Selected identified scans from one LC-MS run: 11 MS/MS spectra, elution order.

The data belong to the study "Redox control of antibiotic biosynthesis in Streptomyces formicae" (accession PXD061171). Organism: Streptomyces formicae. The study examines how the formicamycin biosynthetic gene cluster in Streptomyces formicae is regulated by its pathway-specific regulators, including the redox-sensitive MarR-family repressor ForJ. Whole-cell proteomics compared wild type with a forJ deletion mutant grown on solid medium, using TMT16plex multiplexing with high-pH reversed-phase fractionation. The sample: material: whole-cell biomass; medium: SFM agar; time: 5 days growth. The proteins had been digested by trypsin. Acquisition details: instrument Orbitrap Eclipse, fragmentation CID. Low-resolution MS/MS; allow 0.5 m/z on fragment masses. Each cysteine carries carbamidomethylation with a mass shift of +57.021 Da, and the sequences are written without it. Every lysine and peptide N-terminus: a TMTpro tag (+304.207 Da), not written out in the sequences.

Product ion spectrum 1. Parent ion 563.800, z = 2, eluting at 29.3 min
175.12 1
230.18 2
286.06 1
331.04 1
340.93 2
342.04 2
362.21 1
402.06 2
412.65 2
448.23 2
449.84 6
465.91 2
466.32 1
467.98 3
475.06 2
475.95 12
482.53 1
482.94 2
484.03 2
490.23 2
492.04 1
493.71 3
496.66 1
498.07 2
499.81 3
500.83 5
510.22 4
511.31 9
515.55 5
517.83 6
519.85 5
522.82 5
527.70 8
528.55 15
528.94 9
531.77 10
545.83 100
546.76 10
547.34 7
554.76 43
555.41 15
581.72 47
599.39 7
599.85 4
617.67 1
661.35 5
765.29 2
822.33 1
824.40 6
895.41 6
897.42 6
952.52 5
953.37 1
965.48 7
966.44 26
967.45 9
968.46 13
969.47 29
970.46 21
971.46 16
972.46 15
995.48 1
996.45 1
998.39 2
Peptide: GGNQYAGR
Confidence: 90%
Share of listed intensity explained: 13%
Annotated peaks: precursor-H2O++ (554.76), b6 (895.41), b5 (824.40), b4 (661.35), b7 (952.52), y7 (765.29), b7 13C (953.37)

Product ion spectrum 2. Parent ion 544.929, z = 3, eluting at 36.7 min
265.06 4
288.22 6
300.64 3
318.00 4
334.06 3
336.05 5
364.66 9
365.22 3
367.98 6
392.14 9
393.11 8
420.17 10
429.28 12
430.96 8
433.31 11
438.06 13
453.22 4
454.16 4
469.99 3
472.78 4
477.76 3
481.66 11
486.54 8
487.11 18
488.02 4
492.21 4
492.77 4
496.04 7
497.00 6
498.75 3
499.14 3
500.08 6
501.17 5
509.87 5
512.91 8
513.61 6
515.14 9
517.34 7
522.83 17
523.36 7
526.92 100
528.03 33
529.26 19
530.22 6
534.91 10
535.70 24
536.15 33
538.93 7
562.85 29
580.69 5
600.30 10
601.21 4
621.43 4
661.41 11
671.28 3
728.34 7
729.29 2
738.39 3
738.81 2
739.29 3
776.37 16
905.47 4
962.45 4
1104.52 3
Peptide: QLDDEGAAHCGR
Confidence: 99%
Share of listed intensity explained: 34%
Annotated peaks: y10-NH3++ or y10-H2O++ (535.70), y4 (529.26), y9++ (487.11), b4 (776.37), y8++ (429.28), b3 (661.41), b6++ (481.66), b1 (433.31), y5 (600.30), y8-H2O++ (420.17), y3 (392.14), y7++ (364.66), y7 (728.34), b7++ (517.34), y4 13C (530.22), b9++ (621.43), b5 (905.47), y5 13C (601.21), b6 (962.45), y5++ (300.64), y6 (671.28), b8 (1104.52), y7 13C (729.29)

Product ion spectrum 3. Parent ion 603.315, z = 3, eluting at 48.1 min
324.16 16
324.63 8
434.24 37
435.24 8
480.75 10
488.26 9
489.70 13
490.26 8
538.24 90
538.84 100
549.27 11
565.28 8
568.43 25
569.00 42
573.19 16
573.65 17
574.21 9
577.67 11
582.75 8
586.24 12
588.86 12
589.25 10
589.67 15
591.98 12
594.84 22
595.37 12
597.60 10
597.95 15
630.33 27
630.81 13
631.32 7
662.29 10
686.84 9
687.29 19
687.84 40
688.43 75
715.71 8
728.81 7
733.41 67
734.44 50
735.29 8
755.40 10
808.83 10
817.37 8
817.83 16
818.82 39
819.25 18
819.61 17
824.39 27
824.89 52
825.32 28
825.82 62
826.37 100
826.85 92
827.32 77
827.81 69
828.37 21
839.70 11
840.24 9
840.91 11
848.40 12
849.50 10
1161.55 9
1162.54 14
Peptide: EGRPSEDAILTCR
Confidence: 99%
Share of listed intensity explained: 23%
Annotated peaks: b7++ (538.24), y6 (733.41), y12++ (687.84), b1 (434.24), b8++ (573.65), b12++ (817.83), b3++ (324.16), b9++ (630.81), y8++ (489.70), y7 (848.40), y4 (549.27), precursor-H2O+++ (597.60), y5 (662.29), b10++ (686.84), y10 (1161.55), b1 13C (435.24)

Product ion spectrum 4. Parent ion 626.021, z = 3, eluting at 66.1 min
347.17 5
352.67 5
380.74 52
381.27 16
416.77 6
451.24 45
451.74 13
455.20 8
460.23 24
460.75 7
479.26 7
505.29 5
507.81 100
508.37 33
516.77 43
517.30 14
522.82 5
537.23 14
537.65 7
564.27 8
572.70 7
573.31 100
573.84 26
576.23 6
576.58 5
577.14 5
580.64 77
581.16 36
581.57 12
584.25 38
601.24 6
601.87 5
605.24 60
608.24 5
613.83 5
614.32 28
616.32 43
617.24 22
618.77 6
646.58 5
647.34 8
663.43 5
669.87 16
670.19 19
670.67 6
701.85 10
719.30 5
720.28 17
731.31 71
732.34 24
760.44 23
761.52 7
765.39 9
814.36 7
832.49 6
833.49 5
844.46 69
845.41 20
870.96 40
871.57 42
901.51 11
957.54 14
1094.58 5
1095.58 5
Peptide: TVAAGQSLLDPATTAR
Confidence: 90%
Share of listed intensity explained: 43%
Annotated peaks: b8-H2O++ (507.81), b9++ (573.31), y7 (731.31), y8 (844.46), b8++ (516.77), y6 (616.32), b7++ (460.23), y7 13C (732.34), y6 13C (617.24), y8 13C (845.41), y9 (957.54), b7-H2O (901.51), b13++ (765.39), b4 (647.34), y9++ (479.26), b3 (576.23), b6 (832.49), y10++ (522.82), y3 (347.17), b2 (505.29)

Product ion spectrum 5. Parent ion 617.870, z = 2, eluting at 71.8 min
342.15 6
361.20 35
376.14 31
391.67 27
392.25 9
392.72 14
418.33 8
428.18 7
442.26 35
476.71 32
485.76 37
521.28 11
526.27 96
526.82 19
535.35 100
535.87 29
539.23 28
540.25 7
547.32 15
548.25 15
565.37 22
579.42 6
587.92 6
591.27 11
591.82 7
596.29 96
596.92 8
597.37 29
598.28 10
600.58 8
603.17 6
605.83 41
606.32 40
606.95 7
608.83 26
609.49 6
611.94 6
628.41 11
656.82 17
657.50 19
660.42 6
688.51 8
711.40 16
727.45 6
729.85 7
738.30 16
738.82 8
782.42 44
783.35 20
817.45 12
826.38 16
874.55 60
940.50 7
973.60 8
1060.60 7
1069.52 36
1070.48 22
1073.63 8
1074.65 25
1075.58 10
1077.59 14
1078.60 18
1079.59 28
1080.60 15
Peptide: IELVDVSR
Confidence: 90%
Share of listed intensity explained: 14%
Annotated peaks: b5 (874.55), y3 (361.20), precursor-H2O++ (608.83), b2 (547.32), y7 (817.45), b6 (973.60), y6 (688.51), b1 (418.33), b7 (1060.60), b3 (660.42)

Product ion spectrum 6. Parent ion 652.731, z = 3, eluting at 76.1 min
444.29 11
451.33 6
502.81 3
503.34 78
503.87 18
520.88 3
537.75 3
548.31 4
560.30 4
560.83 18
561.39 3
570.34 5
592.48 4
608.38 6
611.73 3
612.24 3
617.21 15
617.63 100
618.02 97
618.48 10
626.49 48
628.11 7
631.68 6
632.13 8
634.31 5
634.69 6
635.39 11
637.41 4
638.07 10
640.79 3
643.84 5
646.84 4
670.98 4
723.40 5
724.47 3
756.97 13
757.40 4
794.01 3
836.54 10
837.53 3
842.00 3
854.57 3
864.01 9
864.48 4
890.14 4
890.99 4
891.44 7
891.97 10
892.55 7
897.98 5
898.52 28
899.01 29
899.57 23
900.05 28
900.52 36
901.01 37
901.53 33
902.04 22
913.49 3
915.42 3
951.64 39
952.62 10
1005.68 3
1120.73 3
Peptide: GTFIIDKEGIVR
Confidence: 99%
Share of listed intensity explained: 34%
Annotated peaks: y8++ (617.63), y6++ (503.34), b6 (951.64), y7++ (560.83), b8++ (756.97), y4 (444.29), b5 (836.54), b6 13C (952.62), b11++ (891.97), b4 (723.40), y7 (1120.73), b5 13C (837.53), b10++ (842.00), b4 13C (724.47), y6 (1005.68)

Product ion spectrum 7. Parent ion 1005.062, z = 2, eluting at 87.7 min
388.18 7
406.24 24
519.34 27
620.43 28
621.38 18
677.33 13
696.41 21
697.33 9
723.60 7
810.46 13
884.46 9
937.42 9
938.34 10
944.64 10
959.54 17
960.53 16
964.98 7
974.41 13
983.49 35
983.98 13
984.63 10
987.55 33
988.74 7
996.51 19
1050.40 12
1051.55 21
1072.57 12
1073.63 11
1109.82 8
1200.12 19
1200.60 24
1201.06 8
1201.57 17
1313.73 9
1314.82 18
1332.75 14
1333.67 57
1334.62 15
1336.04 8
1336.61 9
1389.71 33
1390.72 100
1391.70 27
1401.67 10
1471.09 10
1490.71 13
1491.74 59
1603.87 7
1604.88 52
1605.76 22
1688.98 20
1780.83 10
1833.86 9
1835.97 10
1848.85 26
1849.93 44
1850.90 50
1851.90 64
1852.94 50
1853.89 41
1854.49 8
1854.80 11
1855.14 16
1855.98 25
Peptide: TLTGPGQLQLSGMVFR
Confidence: 99%
Share of listed intensity explained: 20%
Annotated peaks: y13 (1389.71), b3 (620.43), b2 (519.34), b9 (1200.60), b1 (406.24), y6 (696.41), b7 (959.54), y12 (1332.75), y14 (1490.71), b4 (677.33), b8 (1072.57), b8 13C (1073.63), y8 (937.42), y6 13C (697.33), b10 (1313.73), y15 (1603.87)

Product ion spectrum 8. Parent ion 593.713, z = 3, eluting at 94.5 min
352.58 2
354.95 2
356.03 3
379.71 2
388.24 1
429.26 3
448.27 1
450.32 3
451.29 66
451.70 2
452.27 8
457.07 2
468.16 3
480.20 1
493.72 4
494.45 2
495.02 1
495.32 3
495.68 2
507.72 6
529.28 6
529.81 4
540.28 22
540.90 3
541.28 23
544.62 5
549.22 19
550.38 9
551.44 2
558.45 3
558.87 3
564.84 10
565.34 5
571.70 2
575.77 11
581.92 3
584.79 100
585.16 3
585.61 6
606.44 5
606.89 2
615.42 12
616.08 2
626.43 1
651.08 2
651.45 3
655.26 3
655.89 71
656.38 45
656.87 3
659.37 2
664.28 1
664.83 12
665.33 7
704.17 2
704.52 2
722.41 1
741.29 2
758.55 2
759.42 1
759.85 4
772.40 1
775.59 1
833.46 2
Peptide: ALAVVVEAATVK
Confidence: 90%
Share of listed intensity explained: 32%
Annotated peaks: b11-H2O++ (655.89), y1 (451.29), b10++ (615.42), b11++ (664.83), b9++ (564.84), y3 (651.45)

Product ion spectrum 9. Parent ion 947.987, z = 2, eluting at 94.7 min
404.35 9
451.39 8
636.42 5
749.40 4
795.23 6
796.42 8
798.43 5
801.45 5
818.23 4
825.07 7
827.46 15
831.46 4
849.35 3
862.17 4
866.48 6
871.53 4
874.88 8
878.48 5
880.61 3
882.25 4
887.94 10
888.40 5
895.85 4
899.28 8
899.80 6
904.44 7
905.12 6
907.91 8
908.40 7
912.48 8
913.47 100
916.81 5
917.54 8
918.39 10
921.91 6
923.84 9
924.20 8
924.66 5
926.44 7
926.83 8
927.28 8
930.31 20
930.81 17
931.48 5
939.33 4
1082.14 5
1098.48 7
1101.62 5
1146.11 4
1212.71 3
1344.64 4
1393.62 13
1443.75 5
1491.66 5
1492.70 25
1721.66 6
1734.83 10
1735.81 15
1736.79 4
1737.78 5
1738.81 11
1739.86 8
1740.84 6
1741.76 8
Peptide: VVGYFTEWGVYDR
Confidence: 90%
Share of listed intensity explained: 5%
Annotated peaks: b1 (404.35), y7 (924.20), y6 (795.23), y12 (1491.66)

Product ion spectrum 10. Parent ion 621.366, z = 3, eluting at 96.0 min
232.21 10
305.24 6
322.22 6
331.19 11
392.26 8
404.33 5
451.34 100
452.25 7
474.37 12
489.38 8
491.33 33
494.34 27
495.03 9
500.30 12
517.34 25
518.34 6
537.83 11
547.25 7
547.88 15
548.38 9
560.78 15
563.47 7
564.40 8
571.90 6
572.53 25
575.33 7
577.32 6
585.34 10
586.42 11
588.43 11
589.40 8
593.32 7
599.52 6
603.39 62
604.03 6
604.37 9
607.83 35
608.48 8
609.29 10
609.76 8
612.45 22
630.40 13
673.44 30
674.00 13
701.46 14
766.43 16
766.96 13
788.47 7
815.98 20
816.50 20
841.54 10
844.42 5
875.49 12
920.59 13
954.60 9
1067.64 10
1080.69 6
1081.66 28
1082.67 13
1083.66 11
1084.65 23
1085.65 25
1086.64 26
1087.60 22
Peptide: IAVLSQASSALWVGR
Confidence: 90%
Share of listed intensity explained: 32%
Annotated peaks: b10-H2O++ (607.83), b11++ or a4 (673.44), b7++ (494.34), b9-H2O++ or y11-H2O++ (572.53), y4 (517.34), y5-H2O (612.45), b13++ (815.98), b12++ (766.43), y6 or b4 (701.46), y5 (630.40), y4-NH3 (500.30), y8 (875.49), y10++ or b8++ (537.83), y3 (331.19), b3 (588.43), y2 (232.21), b2 (489.38), y4 13C (518.34), b14++ (844.42)

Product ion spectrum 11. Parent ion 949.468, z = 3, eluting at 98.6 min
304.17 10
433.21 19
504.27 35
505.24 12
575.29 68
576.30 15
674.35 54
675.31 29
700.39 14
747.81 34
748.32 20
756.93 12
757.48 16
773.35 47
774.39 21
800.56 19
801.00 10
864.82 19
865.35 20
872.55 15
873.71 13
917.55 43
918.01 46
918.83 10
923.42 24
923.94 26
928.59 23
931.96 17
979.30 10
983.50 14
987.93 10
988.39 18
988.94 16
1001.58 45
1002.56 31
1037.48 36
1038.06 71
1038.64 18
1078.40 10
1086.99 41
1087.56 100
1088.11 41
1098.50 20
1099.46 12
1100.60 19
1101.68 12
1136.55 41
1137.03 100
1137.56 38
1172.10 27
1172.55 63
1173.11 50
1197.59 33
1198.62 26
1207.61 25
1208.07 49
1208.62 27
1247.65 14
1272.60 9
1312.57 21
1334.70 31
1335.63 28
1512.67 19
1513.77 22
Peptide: SFTDDLDVDSLSM[+15.9949]VEVVVAAEER
Confidence: 99%
Share of listed intensity explained: 60%
Annotated peaks: b18++ (1137.03), y5 (575.29), b19++ (1172.55), y6 (674.35), b20++ (1208.07), y7 (773.35), y9 (1001.58), b17++ (1086.99), b16++ (1037.48), y4 (504.27), b11-H2O++ (747.81), b8 (1197.59), y9 13C (1002.56), y12 (1334.70), y6 13C (675.31), y12 13C (1335.63), b8 13C (1198.62), b14++ or y17-H2O++ (923.42), b11 13C (1513.77), y7 13C (774.39), b9 (1312.57), b7 (1098.50), y3 (433.21), b11 (1512.67), b12++ (800.56), y10 (1100.60), y18++ (988.94), y8 (872.55), y5 13C (576.30), b6 (983.50), y11 (1247.65), b10++ (700.39), y4 13C (505.24), b7 13C (1099.46), y10 13C (1101.68), b11++ (756.93), y2 (304.17), b15++ (987.93), b21++ (1272.60)